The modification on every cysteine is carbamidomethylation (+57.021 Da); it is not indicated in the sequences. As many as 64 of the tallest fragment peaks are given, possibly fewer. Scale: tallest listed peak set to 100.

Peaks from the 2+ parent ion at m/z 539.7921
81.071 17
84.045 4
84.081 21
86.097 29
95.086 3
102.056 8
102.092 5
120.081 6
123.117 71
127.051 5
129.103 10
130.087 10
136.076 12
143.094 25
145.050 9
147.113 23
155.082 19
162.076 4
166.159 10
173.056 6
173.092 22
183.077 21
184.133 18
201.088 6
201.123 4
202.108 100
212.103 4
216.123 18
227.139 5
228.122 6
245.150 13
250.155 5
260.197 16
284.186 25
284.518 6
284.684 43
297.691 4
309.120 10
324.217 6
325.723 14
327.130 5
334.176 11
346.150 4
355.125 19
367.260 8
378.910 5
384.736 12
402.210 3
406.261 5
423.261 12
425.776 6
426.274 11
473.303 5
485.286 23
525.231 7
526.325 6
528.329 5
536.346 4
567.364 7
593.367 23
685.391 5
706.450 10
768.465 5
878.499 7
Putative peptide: EAGDLGLYLK - firm
Formula: C49H79N11O16; Calculated mass: 1077.5706 Da; Precursor error: -0.9 ppm; Explained intensity: 33%; From protein: Light harvesting complex protein (LHCP8, D7G0D5); Protein positions: 161-170; Species: Ectocarpus siliculosus; Measured neutral mass: 1077.570 Da; Order not shown by the fragments: E1-A2, G3-D4
Ions assigned: immonium E-H2O (84.05), immonium K-NH3 (84.08), immonium L/I (86.10), a1 (102.06), y1-H2O (129.10), y1-NH3 (130.09), immonium Y (136.08), y1 (147.11), a2 (173.09), b2-H2O (183.08), b2 (201.09), y2 (260.20), int(GLY) (334.18), b4-H2O (355.13), y3 (423.26), b6-H2O (525.23), y4 (536.35), y5 (593.37), y6 (706.45), y8 (878.50)

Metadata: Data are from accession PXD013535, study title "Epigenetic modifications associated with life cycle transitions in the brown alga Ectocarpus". Source species: Ectocarpus siliculosus. The study surveys histone post-translational modifications in the brown alga Ectocarpus by mass spectrometry of gel-purified histones. It combines this census with ChIP-seq and RNA-seq of sporophyte and gametophyte generations to relate histone marks to generation-biased gene expression. The deposited runs are identification runs. Recorded for this sample: strain: Ec32; material: histones from isolated nuclei; extract: acid-extracted histones, SDS-PAGE gel band, protease digest. The protease used was trypsin. Recorded with HCD fragmentation (instrument: Q Exactive HF-X).